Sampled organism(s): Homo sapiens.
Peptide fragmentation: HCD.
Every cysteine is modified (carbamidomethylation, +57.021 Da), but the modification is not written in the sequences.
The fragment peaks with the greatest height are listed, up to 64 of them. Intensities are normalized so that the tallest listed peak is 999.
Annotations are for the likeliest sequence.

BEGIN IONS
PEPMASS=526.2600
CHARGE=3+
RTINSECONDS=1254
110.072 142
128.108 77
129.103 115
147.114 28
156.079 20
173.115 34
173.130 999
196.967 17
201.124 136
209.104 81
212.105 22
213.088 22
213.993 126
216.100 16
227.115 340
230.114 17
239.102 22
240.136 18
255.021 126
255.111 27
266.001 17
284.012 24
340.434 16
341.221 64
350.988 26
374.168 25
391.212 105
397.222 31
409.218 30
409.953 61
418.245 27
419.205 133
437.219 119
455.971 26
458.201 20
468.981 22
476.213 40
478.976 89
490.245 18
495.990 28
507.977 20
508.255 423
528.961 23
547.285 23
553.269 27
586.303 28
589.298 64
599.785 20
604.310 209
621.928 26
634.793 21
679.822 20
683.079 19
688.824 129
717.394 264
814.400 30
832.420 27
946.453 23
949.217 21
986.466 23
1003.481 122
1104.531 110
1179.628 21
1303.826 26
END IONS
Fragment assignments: {"y1": 147.114, "y3": 418.245, "y4": 547.285, "y5": 604.310, "y6": 717.394, "y7": 832.420, "y8": 946.453, "y9": 1003.481, "y10": 1104.531, "y13++": 688.824, "b2": 201.124, "y1-H2O": 129.103, "y5-H2O": 586.303, "y7-H2O": 814.400, "y9-NH3": 986.466, "y13-H2O++": 679.822, "b3-H2O": 240.136, "a2": 173.130, "int. QT-H2O": 212.105, "int. SQ": 216.100, "int. QT": 230.114, "int. GSQT": 374.168, "int. GERD": 458.201}
Proposed sequence: TVGSQTGNDIGERDK - 0.99
Mods: none; Chemical formula: C62H105N21O27; Theoretical neutral mass: 1575.7489 Da; Precursor mass error: +5.9 ppm; Matched intensity: 48%; Bond coverage: 10 of 14; Residues the ladder does not order: T1-V2, G3-Q5, R13-D14